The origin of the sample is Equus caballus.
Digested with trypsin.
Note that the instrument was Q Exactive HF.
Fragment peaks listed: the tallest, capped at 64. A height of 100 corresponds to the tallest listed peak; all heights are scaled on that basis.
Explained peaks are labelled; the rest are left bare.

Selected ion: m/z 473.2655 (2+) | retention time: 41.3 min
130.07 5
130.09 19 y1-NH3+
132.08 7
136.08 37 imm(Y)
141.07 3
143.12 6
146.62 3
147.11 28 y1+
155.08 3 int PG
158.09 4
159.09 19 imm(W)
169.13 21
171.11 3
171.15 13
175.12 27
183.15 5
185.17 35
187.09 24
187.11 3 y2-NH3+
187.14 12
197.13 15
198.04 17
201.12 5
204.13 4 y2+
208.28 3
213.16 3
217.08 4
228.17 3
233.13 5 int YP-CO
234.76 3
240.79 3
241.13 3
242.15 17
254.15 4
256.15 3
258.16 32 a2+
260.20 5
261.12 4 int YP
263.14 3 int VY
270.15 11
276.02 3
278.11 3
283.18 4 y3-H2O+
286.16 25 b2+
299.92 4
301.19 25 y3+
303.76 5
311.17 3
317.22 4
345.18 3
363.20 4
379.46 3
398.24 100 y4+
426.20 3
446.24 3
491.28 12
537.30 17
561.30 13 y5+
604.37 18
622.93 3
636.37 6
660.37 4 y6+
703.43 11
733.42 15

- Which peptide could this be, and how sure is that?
  VWVYPPGK, probability 99%
Likely also present: LVPVGYGIK (2+, m/z 473.29): b2+ 213.16, y2+ 260.20, y3+ 317.22, y5+ 537.30, y6+ 636.37, y7+ 733.42